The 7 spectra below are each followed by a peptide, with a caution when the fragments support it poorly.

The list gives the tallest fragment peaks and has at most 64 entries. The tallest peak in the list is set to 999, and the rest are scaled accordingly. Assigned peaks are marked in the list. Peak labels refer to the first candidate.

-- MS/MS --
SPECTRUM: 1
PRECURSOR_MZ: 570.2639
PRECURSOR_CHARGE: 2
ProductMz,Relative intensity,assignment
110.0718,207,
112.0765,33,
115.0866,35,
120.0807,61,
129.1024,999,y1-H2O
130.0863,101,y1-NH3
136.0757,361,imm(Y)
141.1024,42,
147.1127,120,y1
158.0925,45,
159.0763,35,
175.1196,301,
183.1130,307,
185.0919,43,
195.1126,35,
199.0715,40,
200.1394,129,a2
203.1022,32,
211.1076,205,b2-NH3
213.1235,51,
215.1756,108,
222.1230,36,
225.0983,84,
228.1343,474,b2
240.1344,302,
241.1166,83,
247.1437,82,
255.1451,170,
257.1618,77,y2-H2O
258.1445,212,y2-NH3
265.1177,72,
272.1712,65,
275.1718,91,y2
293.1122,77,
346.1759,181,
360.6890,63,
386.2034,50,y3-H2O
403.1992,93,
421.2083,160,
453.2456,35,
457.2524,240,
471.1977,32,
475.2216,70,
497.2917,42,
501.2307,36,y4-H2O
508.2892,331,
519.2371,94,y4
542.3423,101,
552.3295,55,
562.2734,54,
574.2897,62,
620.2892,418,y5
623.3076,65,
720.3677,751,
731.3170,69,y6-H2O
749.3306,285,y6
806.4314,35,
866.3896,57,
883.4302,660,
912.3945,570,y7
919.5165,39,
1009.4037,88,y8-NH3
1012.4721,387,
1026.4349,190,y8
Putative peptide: LNYETS(+27.99)EQK
Confidence: 0.90
Modifications: formylation on S6; Source protein: RRM domain-containing protein (LOC100822879, I1I596); Protein positions: 145-153; Taxon: Brachypodium distachyon

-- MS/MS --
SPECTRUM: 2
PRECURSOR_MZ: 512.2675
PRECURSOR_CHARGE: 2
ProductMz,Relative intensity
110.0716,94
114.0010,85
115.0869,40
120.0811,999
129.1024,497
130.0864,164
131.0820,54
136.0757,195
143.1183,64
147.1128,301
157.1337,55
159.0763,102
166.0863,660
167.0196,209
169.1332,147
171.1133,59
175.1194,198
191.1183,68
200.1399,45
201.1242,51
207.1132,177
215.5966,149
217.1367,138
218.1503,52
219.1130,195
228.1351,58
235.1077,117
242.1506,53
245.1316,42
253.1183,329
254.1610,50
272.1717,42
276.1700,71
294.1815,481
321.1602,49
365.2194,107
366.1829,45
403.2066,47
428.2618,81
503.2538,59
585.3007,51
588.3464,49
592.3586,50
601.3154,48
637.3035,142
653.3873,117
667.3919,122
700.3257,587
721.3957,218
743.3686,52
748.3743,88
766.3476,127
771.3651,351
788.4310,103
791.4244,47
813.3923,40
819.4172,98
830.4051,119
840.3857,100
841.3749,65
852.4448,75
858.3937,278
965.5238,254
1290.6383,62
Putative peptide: unassigned

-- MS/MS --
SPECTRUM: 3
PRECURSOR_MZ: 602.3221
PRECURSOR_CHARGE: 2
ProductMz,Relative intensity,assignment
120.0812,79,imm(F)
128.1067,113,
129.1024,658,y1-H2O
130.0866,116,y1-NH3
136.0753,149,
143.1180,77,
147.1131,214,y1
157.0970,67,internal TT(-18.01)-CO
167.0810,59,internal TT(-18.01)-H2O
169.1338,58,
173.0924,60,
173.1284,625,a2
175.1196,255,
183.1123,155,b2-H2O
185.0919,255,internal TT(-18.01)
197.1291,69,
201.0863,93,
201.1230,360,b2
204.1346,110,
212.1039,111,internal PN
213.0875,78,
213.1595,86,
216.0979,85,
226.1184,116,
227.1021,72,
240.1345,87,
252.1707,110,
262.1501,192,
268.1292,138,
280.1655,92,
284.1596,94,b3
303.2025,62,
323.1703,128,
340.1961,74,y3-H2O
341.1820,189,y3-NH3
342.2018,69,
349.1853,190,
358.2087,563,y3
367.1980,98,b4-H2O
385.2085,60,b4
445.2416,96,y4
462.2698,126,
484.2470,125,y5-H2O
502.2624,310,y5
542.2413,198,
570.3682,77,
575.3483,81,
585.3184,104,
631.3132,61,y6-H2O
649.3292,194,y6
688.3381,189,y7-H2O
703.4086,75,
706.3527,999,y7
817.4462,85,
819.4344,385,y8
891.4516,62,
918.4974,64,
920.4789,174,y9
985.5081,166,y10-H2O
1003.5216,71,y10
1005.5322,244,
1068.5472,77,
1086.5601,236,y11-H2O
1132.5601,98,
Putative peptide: VTT(-18.01)TIGFGSPNK
Confidence: 0.85
Also possible: VTTT(-18.01)IGFGSPNK - 0.05
Same sequence; the site is what is uncertain.
Modifications: dehydration on T3; Source protein: transketolase (LOC100837200, I1H1V5); Protein positions: 323-334; Taxon: Brachypodium distachyon

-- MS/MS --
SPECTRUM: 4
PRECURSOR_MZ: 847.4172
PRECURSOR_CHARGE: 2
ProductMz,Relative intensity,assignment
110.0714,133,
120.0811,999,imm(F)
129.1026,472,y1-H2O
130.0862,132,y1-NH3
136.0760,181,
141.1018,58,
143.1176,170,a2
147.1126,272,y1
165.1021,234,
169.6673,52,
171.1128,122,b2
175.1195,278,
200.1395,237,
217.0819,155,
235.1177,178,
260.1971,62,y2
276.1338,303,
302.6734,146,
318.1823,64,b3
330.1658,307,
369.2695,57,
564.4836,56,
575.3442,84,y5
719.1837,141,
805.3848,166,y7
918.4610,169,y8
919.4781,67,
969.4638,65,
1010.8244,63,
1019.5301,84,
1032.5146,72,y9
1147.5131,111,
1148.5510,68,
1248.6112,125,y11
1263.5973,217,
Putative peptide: GIFQTDNIS(+27.99)DESVIK
Confidence: 0.80
Also possible: GIFQTDNISDES(+27.99)VIK - 0.05
Same sequence; the site is what is uncertain.
Source protein: Ribulose bisphosphate carboxylase/oxygenase activase, chloroplastic (LOC100836073, I1IJ15); Protein positions: 309-323; Taxon: Brachypodium distachyon

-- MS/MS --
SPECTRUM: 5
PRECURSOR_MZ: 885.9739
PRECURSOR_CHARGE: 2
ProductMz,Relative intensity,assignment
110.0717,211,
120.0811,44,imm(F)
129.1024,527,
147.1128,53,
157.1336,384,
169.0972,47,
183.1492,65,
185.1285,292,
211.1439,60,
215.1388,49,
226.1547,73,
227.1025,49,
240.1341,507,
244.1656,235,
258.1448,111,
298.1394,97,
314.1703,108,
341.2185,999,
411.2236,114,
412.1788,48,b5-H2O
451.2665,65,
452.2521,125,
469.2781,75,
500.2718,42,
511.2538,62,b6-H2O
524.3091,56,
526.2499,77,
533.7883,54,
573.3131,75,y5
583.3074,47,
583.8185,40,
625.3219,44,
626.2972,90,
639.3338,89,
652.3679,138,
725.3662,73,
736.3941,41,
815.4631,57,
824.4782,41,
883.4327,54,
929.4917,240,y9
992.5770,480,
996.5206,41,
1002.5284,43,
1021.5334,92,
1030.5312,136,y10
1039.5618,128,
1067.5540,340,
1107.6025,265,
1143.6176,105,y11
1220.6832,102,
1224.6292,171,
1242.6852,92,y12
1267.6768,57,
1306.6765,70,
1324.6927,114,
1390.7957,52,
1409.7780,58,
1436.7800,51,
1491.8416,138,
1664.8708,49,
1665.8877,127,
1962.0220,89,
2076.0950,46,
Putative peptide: EGGSVVVLTGAVT(+27.99)PPGFR
Confidence: 0.35

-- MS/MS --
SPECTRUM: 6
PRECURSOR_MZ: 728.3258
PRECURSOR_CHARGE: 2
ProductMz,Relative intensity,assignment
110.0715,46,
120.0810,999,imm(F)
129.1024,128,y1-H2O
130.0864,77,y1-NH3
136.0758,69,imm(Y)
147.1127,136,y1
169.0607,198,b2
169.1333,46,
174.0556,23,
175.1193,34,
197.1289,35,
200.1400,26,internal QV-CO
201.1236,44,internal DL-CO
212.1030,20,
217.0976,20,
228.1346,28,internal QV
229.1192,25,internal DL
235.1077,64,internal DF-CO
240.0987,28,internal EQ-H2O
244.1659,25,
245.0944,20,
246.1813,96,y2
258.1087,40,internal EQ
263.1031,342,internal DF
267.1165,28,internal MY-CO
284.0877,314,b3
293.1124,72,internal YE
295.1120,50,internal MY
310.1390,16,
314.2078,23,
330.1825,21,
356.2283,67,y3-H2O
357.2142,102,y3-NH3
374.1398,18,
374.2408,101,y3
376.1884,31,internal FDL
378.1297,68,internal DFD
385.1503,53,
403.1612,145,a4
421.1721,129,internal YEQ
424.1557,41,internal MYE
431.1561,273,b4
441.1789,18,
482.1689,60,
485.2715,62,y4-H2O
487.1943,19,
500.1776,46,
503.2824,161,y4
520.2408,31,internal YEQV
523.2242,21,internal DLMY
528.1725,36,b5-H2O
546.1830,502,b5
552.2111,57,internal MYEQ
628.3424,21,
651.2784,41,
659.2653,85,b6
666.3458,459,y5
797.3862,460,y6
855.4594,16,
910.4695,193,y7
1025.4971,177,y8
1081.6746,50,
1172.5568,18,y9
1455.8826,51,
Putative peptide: AN(-17.03)DFDLMYEQVK
Confidence: 0.75

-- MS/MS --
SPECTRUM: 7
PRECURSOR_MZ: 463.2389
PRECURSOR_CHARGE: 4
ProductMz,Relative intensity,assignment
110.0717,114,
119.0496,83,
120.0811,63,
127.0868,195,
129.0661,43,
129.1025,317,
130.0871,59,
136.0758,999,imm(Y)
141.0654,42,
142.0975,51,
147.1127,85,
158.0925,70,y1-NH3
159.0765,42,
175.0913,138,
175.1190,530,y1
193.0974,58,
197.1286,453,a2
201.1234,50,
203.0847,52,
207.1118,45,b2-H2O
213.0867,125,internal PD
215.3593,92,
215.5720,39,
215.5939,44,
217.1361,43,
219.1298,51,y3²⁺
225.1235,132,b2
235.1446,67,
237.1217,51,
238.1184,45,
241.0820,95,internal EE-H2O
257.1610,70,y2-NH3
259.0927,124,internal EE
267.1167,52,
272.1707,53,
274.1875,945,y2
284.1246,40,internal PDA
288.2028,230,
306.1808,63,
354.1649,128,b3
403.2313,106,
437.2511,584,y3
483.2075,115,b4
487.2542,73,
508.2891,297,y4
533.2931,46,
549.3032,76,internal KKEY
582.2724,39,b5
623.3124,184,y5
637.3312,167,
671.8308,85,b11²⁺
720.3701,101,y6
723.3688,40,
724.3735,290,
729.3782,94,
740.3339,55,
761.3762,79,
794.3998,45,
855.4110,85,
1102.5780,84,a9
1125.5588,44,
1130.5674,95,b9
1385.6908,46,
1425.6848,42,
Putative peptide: E(-18.01)LEEVKKEYPDAYVR
Confidence: 0.40
Also possible: ELEEVKKE(-18.01)YPDAYVR - 0.25; ELEE(-18.01)VKKEYPDAYVR - 0.15; ELE(-18.01)EVKKEYPDAYVR - 0.10
Same sequence; the site is what is uncertain.

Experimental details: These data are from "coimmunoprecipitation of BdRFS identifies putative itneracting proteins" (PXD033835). Taxonomy: Brachypodium distachyon. Co-IP eluates run briefly on 12.5% SDS-PAGE, excised as single band, reduced, alkylated, in-gel trypsin digested; nanoLC on C18 PepMap 25 cm, 30 min gradient; Q Exactive HF-X top-15 DDA with HCD. Digestion protease: trypsin. Where isotope peaks gave a fragment's charge, it was converted to its singly charged m/z.